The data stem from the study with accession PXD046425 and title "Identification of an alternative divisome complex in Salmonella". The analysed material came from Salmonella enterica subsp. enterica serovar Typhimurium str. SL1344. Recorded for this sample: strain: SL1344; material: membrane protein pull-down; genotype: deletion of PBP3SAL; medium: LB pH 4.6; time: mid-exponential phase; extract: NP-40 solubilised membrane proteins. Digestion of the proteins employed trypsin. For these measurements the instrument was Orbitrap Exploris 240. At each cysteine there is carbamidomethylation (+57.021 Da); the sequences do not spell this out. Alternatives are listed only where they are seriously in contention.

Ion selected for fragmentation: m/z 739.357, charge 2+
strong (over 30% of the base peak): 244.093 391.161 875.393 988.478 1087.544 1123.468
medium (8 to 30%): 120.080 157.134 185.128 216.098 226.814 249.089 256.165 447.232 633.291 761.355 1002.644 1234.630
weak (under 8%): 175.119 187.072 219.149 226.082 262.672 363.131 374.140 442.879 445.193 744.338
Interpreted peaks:
ion	m/z
y10+	988.478
y9+	875.393
b3+	391.161
y11+	1087.544
b2+	244.093
y12+	1234.630
imm F	120.080
y8+	761.355
y7+	633.291
a2+	216.098
y5+	447.232
y8-NH3+	744.338
b3-NH3+	374.140
b2-H2O+	226.082
int. GE	187.072
y1+	175.119
Rank 1: NEFVINQGEGTGGR (prob. 0.99)
Modifications: none | Chemical formula: C61H96N20O23 | Share of listed intensity explained: 75% | Observed mass: 1476.699 Da